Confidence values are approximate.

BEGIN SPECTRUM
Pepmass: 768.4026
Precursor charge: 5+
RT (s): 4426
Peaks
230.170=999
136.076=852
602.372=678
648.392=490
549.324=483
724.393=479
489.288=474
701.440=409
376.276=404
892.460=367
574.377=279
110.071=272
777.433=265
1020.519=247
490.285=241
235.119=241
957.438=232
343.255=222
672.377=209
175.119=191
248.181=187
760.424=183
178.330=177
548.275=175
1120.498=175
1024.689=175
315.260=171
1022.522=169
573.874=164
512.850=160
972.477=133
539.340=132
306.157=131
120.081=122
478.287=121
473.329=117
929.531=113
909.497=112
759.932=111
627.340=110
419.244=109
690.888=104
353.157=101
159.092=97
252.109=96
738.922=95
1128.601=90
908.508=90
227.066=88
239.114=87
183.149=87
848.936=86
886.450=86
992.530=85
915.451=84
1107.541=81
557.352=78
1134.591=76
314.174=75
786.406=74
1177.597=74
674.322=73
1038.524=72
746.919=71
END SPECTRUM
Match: (+229.16)-TTGIVLDSGDGVTHNVPIYEGYALPHAIMRLDLA (low)
Interpreted peaks: 230.170 is intact tag, 136.076 is immonium Y, 602.372 is b(4), 489.288 is b(3), 701.440 is b(5), 574.377 is a(4), 110.071 is immonium H, 306.157 is internal-PHA, 419.244 is internal-ALPH, 353.157 is internal-THN, 1128.601 is y(20)^2, 848.936 is b(15)^2

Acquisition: The sample was taken from Homo sapiens. Experimental condition: material: lower extremity artery. Protease: trypsin. Instrument and fragmentation method: TripleTOF 5600, HCD.